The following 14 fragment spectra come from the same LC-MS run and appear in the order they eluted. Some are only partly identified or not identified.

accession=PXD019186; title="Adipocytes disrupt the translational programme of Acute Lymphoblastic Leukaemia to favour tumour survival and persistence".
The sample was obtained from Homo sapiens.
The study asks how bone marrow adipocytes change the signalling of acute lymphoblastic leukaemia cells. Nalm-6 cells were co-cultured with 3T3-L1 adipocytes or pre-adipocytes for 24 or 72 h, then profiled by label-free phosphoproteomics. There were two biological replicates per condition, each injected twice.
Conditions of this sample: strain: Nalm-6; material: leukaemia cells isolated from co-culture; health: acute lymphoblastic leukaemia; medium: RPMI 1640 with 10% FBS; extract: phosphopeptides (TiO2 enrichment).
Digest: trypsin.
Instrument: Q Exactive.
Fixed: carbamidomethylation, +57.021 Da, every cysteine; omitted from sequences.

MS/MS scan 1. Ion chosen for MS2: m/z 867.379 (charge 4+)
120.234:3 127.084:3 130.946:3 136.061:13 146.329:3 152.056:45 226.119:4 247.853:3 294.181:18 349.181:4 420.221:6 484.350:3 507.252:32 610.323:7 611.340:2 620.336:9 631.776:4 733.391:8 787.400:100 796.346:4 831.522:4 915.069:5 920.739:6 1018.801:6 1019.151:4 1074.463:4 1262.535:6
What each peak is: 349.181: y3; 420.221: y4; 507.252: y5; 610.323: b6; 620.336: y6; 1074.463: y22-H3PO4²⁺
Candidate: TSQPPVPQGEAEEDSQGKEGPSGSGDS(+79.97)QLSASSR
Estimated probability: 20%
Not ruled out: TSQPPVPQGEAEEDSQGKEGPSGS(+79.97)GDSQLSASSR, probability 15%; TSQPPVPQGEAEEDS(+79.97)QGKEGPSGSGDSQLSASSR, probability 10%; TSQPPVPQGEAEEDSQGKEGPS(+79.97)GSGDSQLSASSR, probability 10%
The fragments leave the site open.

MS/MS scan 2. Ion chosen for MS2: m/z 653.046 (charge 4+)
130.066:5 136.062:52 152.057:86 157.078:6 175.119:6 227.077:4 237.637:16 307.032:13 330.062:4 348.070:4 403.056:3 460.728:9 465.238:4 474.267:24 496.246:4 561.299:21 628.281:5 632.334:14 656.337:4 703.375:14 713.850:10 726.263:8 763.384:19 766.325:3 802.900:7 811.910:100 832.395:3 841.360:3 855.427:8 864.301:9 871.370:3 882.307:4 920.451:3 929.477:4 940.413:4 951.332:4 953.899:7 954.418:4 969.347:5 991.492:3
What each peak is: 175.119: y1; 237.637: y4²⁺; 465.238: y9²⁺; 474.267: y4; 561.299: y5; 628.281: b5-H3PO4; 632.334: y6; 656.337: y12²⁺; 703.375: y7; 713.850: y13²⁺; 726.263: b5; 763.384: y14²⁺; 802.900: y15-H2O²⁺; 811.910: y15²⁺; 855.427: y16²⁺; 882.307: b7-H2O; 929.477: y9; 953.899: b16²⁺; 969.347: b8-H2O
Candidate: TRS(+79.97)WDSSSPVDRPEPEAASPTTR
Estimated probability: 55%
Not ruled out: T(+79.97)RSWDSSSPVDRPEPEAASPTTR, probability 45%
The fragments leave the site open.

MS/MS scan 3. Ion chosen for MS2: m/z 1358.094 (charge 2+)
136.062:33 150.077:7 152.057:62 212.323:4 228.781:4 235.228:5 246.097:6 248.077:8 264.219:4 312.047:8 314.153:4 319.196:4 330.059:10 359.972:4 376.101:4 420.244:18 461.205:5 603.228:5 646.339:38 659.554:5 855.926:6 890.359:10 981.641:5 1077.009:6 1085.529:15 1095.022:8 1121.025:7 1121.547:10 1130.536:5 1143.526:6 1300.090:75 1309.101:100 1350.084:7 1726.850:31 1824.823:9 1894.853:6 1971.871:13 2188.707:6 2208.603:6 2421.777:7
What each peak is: 319.196: y3; 420.244: y4; 461.205: PFSE internal; 646.339: y6; 890.359: b9; 1143.526: y21²⁺; 1309.101: parent-H3PO4²⁺; 1971.871: b20-H3PO4
Candidate: GEGDAPFSEPGTTSTQRPSS(+79.97)PETATK
Estimated probability: 50%

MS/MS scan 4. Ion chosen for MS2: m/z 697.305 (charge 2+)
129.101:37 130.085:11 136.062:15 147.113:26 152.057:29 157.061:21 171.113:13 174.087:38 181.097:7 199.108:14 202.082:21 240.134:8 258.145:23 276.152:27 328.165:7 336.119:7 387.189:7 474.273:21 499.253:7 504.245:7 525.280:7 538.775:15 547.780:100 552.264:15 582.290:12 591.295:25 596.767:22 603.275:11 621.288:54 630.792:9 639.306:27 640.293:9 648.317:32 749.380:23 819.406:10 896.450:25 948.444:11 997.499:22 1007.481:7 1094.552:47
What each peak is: 129.101: y1-H2O; 130.085: y1-NH3; 147.113: y1; 171.113: PT-CO internal; 174.087: a2; 181.097: PT-H2O internal; 199.108: PT internal; 202.082: b2; 258.145: y2-H2O; 276.152: y2; 387.189: y3-H2O; 474.273: PTFK internal; 499.253: y8-H3PO4²⁺; 547.780: y9-H3PO4²⁺; 552.264: y4; 591.295: y10-H3PO4²⁺; 596.767: y9²⁺; 621.288: y5-H3PO4; 640.293: y10²⁺; 648.317: parent-H3PO4²⁺; 749.380: y6-H3PO4; 896.450: y7-H3PO4; 997.499: y8-H3PO4; 1094.552: y9-H3PO4
Candidate: NSPTFKS(+79.97)FEEK
Estimated probability: 98%

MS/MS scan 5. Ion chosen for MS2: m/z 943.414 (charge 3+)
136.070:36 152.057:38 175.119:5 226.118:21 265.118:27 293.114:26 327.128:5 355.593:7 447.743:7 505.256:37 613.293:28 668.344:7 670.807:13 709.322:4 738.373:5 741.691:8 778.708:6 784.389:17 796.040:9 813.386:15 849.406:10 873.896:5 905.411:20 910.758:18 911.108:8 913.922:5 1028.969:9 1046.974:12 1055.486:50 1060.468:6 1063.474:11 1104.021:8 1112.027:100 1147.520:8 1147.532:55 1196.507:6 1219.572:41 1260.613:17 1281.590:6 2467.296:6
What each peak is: 175.119: y1; 265.118: a2; 293.114: b2; 447.743: y7²⁺; 505.256: y8²⁺; 613.293: y10²⁺; 670.807: y11²⁺; 738.373: y6; 784.389: y13²⁺; 910.758: parent-H3PO4³⁺; 1055.486: y18-H3PO4²⁺; 1112.027: y19-H3PO4²⁺; 1219.572: y21-H3PO4²⁺
Candidate: YESQLS(+79.97)TNEEKVDTDDRTEGYLR
Estimated probability: 60%
Not ruled out: YESQLST(+79.97)NEEKVDTDDRTEGYLR, probability 35%
The fragments leave the site open.

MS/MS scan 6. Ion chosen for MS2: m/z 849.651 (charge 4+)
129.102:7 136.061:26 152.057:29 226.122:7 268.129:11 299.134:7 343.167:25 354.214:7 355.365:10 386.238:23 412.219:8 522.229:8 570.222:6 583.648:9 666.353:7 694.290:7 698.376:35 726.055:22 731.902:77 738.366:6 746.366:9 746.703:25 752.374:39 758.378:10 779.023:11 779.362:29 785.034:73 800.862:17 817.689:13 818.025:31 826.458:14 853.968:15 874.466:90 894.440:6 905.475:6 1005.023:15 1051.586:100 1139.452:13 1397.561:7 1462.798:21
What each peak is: 129.102: y1-H2O; 299.134: PSN internal; 354.214: PQK internal; 386.238: y4; 412.219: PSNI internal; 666.353: PQKPSQ internal; 698.376: y7; 731.902: y14²⁺; 874.466: y17²⁺; 1005.023: y20²⁺; 1051.586: y10; 1462.798: y14
Candidate: ATS(+79.97)PLCTSTASMVSSSPSTPSNIPQKPSQPAAK
Estimated probability: 35%
Not ruled out: ATSPLCTS(+79.97)TASMVSSSPSTPSNIPQKPSQPAAK, probability 5%; AT(+79.97)SPLCTSTASMVSSSPSTPSNIPQKPSQPAAK, probability 5%
The fragments leave the site open.

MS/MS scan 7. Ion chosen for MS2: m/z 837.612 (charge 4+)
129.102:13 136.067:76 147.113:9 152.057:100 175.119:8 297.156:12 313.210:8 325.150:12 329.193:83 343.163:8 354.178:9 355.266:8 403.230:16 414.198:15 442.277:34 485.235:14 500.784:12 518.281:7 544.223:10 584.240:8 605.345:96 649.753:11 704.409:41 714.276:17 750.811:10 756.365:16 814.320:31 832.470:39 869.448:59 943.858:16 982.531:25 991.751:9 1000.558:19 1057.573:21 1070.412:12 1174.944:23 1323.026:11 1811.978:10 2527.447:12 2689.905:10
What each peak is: 175.119: y1; 297.156: PAQ internal; 313.210: b2; 329.193: y3; 343.163: b5-H3PO4²⁺; 354.178: GPAQ internal; 442.277: y4; 500.784: y9²⁺; 584.240: b9²⁺; 605.345: y5; 649.753: b10²⁺; 704.409: y6; 714.276: b11²⁺; 814.320: b13²⁺; 832.470: y7; 943.858: b16²⁺; 1000.558: y9; 1057.573: y10; 1070.412: b8
Candidate: RRT(+79.97)CETGEPMEAESGDTSSEGPAQVYLPGR
Estimated probability: 80%
Not ruled out: RRTCET(+79.97)GEPMEAESGDTSSEGPAQVYLPGR, probability 20%
The fragments leave the site open.

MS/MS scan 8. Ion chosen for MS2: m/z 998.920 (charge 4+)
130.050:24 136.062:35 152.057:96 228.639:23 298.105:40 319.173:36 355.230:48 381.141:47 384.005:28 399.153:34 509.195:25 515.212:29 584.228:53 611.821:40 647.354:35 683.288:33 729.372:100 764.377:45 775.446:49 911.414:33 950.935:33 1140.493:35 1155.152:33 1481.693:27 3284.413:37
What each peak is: 298.105: b3-H2O; 319.173: y3; 399.153: b4-H2O; 584.228: b6-H2O; 647.354: y6; 683.288: b7-H2O; 729.372: y13²⁺; 775.446: y7; 911.414: y16-H3PO4²⁺
Candidate: EGETQGVAFEHESPADFQNS(+79.97)QS(+79.97)PVQDQDKSQLSGR
Estimated probability: 35%
Not ruled out: EGETQGVAFEHES(+79.97)PADFQNSQS(+79.97)PVQDQDKSQLSGR, probability 15%; EGETQGVAFEHES(+79.97)PADFQNS(+79.97)QSPVQDQDKSQLSGR, probability 5%
The fragments leave the site open.

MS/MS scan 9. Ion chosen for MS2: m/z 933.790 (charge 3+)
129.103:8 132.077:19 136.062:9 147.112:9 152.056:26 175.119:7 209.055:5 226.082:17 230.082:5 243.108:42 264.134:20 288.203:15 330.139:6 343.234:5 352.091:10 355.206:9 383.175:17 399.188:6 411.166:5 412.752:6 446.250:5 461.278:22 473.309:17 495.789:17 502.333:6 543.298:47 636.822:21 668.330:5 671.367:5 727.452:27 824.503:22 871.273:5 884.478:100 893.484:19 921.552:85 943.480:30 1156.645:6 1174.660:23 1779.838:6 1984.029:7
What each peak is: 175.119: y1; 226.082: b2-NH3; 243.108: b2; 330.139: b3; 352.091: PSS(+79.97) internal; 399.188: PTEA internal; 412.752: y7²⁺; 461.278: y8²⁺; 495.789: y9-H3PO4²⁺; 502.333: y4; 636.822: y11²⁺; 727.452: y6; 824.503: y7; 921.552: y8; 1174.660: y11-H3PO4
Candidate: NQSPTEAEKPASSSLPSS(+79.97)PPPQLLTR
Estimated probability: 80%
Not ruled out: NQSPTEAEKPASSSLPS(+79.97)SPPPQLLTR, probability 5%
The fragments leave the site open.

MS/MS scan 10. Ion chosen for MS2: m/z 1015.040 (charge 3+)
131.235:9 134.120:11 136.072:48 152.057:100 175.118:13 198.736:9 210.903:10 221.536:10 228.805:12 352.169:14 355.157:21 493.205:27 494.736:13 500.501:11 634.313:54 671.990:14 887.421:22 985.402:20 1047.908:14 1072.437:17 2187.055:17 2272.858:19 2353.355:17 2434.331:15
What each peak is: 175.118: y1; 352.169: y7-H3PO4²⁺; 493.205: y9²⁺; 634.313: y6; 887.421: y9-H3PO4; 985.402: y9; 1072.437: y10
Candidate: SGSMEEDVDTS(+79.97)PGGDYYTSPSS(+79.97)PTSSSR
Estimated probability: 20%
Not ruled out: S(+79.97)GSMEEDVDTSPGGDYYTSPSS(+79.97)PTSSSR, probability 10%; SGSMEEDVDTSPGGDY(+79.97)YTSPSS(+79.97)PTSSSR, probability 5%; SGS(+79.97)MEEDVDTSPGGDYYTSPSS(+79.97)PTSSSR, probability 5%
The fragments leave the site open.

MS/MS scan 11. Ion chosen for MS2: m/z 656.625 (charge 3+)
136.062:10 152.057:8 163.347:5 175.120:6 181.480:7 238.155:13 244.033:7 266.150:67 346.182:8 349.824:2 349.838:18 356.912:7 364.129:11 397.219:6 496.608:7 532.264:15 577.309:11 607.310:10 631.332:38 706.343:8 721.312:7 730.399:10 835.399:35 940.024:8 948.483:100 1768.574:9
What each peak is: 175.120: y1; 346.182: y3; 532.264: y4; 631.332: y5; 730.399: y6
Candidate: S(+79.97)DNETNLQQQVVWGNR
Estimated probability: 65%
Not ruled out: SDNET(+79.97)NLQQQVVWGNR, probability 25%
The fragments leave the site open.

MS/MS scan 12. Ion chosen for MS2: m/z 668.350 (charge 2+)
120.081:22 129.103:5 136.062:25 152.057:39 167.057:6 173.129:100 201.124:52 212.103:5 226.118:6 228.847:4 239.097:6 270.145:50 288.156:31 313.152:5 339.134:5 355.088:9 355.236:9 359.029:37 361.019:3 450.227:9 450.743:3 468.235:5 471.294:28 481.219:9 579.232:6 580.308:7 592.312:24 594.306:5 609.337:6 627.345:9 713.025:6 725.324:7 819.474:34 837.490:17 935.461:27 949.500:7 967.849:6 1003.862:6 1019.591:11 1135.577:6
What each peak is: 129.103: y1-H2O; 173.129: a2; 201.124: b2; 212.103: PN internal; 270.145: b3-H2O; 288.156: b3; 468.235: y8²⁺; 471.294: y4; 627.345: y6-H3PO4; 725.324: y6; 837.490: y8-H3PO4; 935.461: y8; 1135.577: y10
Candidate: TVSLPLSS(+79.97)PNIK
Estimated probability: 65%
Not ruled out: TVSLPLS(+79.97)SPNIK, probability 25%
The fragments leave the site open.

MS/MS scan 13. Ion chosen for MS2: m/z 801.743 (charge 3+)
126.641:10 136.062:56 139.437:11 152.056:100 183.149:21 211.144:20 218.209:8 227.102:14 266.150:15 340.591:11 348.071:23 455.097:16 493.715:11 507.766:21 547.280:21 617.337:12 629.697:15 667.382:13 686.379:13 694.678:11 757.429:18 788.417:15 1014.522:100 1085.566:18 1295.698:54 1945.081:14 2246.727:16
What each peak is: 507.766: y9²⁺; 547.280: y5; 788.417: y7; 1014.522: y9; 1085.566: y10; 1295.698: y12
Candidate: SSVKT(+79.97)PESIVPIAPELQPSTSR
Estimated probability: 25%
Not ruled out: S(+79.97)SVKTPESIVPIAPELQPSTSR, probability 15%; SSVKTPES(+79.97)IVPIAPELQPSTSR, probability 10%; SS(+79.97)VKTPESIVPIAPELQPSTSR, probability 10%
The fragments leave the site open.

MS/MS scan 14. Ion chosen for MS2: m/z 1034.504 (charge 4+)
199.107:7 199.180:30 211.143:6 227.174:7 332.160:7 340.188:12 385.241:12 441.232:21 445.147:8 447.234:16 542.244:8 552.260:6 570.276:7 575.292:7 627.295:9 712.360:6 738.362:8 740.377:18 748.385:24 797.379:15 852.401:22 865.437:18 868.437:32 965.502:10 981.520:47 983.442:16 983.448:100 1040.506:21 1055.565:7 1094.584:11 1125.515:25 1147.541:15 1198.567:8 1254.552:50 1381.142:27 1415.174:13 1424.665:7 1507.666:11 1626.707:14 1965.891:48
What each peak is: 199.107: PT internal; 199.180: a2; 211.143: IP internal; 227.174: b2; 340.188: PLE internal; 441.232: PTLE internal; 447.234: y3; 542.244: PLESD internal; 570.276: PTLEE internal; 575.292: y4; 627.295: PTLEEG internal; 738.362: y5; 852.401: y6; 983.448: y16²⁺; 1125.515: y8; 1147.541: y19²⁺; 1254.552: y9; 1424.665: y11; 1626.707: y13; 1965.891: y16
Candidate: IIPTLEEGLQLPS(+79.97)PTATSQLPLESDAVECLNYQHYK
Estimated probability: 65%
Not ruled out: IIPT(+79.97)LEEGLQLPSPTATSQLPLESDAVECLNYQHYK, probability 10%; IIPTLEEGLQLPSPT(+79.97)ATSQLPLESDAVECLNYQHYK, probability 10%
The fragments leave the site open.